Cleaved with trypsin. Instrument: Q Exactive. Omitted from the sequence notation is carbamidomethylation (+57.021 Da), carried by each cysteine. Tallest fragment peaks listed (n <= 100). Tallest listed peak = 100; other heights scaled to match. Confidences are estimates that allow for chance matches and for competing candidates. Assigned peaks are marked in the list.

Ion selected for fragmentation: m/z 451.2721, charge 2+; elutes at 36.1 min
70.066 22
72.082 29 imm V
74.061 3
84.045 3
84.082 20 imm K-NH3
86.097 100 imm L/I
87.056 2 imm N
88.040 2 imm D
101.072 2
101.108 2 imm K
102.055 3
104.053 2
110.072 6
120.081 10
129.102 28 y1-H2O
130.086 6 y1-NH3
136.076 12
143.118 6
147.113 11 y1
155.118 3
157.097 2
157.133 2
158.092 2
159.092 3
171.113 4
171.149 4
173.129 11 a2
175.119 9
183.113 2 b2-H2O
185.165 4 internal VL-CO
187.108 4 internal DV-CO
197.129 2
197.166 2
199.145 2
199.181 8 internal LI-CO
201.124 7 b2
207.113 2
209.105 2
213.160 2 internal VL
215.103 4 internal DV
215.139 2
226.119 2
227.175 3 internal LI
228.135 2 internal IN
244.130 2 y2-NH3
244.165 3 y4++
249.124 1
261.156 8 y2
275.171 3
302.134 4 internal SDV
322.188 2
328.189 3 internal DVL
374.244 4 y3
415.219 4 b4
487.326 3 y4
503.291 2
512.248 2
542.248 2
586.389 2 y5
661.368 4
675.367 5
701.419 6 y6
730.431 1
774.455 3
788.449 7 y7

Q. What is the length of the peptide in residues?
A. A total of 8 residues.

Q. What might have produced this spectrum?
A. LSDVLINK
Confidence: very strong

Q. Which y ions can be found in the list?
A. y1, y2, y3, y4, y5, y6 and y7.

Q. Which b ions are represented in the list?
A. b2 and b4.

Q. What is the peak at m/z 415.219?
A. Peak at m/z 415.219, assigned b4: the first 4 residues (LSDV), charge 1+.